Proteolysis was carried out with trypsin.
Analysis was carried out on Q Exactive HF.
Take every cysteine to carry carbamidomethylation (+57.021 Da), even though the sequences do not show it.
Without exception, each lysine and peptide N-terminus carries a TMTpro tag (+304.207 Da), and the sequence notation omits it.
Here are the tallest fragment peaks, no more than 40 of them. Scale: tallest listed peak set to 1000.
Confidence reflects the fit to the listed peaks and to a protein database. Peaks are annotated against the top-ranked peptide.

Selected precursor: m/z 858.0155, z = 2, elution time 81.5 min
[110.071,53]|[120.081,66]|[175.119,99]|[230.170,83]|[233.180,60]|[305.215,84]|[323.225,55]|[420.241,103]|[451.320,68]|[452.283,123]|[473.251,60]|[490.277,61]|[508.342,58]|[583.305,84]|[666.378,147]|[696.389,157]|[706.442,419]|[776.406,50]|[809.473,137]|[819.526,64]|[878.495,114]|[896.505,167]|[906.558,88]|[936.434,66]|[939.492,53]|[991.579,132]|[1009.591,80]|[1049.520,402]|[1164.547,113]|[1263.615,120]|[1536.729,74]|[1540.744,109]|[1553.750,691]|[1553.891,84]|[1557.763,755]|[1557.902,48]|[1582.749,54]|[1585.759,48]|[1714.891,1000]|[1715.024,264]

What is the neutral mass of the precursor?
1714.016 Da [(m/z − 1.00728) × 2].

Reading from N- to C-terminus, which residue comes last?
Residue: lysine (K).

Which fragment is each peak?
mz,ion
305.215,intact tag
420.241,b1
451.320,y1
508.342,y2
583.305,b2
696.389,b3
706.442,y4
809.473,b4
819.526,y5
878.495,b5-H2O
896.505,b5
906.558,y6
991.579,b6-H2O
1009.591,b6
1715.024,precursor

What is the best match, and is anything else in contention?
DYLLSLPTGK, 0.99
Probable second peptide in the scan: FVDLCAAGSPFAR [z=2] - y1 175.119, y4 490.277, b3 666.378, y8 776.406, y9 936.434, b5 939.492, y10 1049.520, y11 1164.547, y12 1263.615